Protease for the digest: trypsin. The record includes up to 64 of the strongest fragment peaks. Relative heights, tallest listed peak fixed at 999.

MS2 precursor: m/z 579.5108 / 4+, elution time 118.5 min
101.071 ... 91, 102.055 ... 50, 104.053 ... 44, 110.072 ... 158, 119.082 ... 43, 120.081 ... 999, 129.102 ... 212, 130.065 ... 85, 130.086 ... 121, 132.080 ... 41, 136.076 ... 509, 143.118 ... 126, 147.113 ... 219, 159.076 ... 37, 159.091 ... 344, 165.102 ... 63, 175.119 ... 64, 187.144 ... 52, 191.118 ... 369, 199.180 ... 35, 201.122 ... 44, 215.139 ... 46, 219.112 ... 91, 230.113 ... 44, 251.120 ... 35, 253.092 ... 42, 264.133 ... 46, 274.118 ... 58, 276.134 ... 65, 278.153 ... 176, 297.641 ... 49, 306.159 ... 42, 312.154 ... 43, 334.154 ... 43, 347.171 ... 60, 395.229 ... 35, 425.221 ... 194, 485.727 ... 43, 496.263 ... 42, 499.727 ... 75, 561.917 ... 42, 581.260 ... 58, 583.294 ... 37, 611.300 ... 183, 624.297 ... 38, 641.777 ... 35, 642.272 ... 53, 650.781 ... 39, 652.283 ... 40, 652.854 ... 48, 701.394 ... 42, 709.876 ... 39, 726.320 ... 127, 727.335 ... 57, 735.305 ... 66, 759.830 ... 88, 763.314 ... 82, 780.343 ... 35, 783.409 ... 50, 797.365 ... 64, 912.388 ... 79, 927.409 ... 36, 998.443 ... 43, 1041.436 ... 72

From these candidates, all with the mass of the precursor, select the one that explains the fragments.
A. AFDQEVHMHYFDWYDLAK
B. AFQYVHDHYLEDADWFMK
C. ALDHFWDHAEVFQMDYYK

Pick B, AFQYVHDHYLEDADWFMK. How many b and y ions does each candidate match? 3 for A, 14 for B and 2 for C.

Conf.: 0.99
Identified fragments:
m/z 101.071: immonium Q
m/z 102.055: immonium E
m/z 104.053: immonium M
m/z 110.072: immonium H
m/z 120.081: immonium F
m/z 129.102: y1-H2O
m/z 130.086: y1-NH3
m/z 136.076: immonium Y
m/z 147.113: y1
m/z 159.091: immonium W
m/z 191.118: a2
m/z 219.112: b2
m/z 253.092: internal-HD
m/z 276.134: internal-FQ
m/z 278.153: y2
m/z 297.641: y4-NH3^2
m/z 306.159: internal-WF-CO
m/z 334.154: internal-WF
m/z 347.171: b3
m/z 425.221: y3
m/z 499.727: b8^2
m/z 581.260: b9^2
m/z 611.300: y4
m/z 650.781: y10-NH3^2
m/z 726.320: y5
m/z 759.830: b12^2
m/z 780.343: y6-NH3
m/z 797.365: y6
m/z 912.388: y7
m/z 998.443: b8
m/z 1041.436: y8